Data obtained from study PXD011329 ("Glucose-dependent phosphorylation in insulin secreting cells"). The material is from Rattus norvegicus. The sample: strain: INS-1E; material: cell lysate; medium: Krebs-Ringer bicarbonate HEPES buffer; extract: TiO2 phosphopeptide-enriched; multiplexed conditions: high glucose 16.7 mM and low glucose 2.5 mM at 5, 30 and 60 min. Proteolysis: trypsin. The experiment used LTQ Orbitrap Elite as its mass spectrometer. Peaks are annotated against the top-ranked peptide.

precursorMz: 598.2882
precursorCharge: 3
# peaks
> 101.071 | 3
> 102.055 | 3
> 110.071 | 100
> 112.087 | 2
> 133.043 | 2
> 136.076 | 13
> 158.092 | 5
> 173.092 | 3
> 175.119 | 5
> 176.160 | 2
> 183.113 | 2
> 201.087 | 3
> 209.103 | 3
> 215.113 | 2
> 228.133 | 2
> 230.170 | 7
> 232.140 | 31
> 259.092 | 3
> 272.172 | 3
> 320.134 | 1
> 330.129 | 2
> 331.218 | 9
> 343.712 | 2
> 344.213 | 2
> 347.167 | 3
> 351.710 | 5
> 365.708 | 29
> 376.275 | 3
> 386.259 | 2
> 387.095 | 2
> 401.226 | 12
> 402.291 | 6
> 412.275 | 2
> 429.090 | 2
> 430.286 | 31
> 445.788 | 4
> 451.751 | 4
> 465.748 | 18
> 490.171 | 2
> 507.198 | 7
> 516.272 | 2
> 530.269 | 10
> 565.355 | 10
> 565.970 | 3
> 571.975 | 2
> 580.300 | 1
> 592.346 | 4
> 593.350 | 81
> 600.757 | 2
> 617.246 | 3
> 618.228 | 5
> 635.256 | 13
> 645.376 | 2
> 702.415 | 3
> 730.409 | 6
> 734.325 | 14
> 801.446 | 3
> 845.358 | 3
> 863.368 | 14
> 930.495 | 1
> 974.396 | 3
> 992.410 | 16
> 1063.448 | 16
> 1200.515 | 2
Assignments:
imm Q	101.071
imm E	102.055
imm H	110.071
imm R-NH3	112.087
imm C(cam)	133.043
imm Y	136.076
y1-NH3	158.092
int AE-CO	173.092
y1	175.119
int AE	201.087
int HA	209.103
y2-NH3	215.113
int VQ	228.133
whole tag	230.170
y2	232.140
int EE	259.092
int AEE	330.129
b1	331.218
y3	347.167
b4++	365.708
b5++	401.226
a2	402.291
b2-H2O	412.275
b2	430.286
b6++	465.748
y4-NH3	490.171
y4	507.198
b7++	530.269
a3	565.355
b3	593.350
y10++	600.757
y5-H2O	617.246
y5-NH3	618.228
y5	635.256
a4	702.415
b4	730.409
y6	734.325
b5	801.446
y7-H2O	845.358
y7	863.368
b6	930.495
y8-H2O	974.396
y8	992.410
y9	1063.448
y10	1200.515
Peptide: (+229.16)-TVYHAEEVQC(+57.02)DGR
How sure: 99%
Calculated mass: 1791.8413 Da
Explained intensity: 91%
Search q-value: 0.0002
Protein: Cysteine and glycine-rich protein 2 (Csrp2, Q62908)
Position in protein: 16-28
Protein's organism: Rattus norvegicus
Measured neutral mass: 1791.843 Da
Order not shown by the fragments: none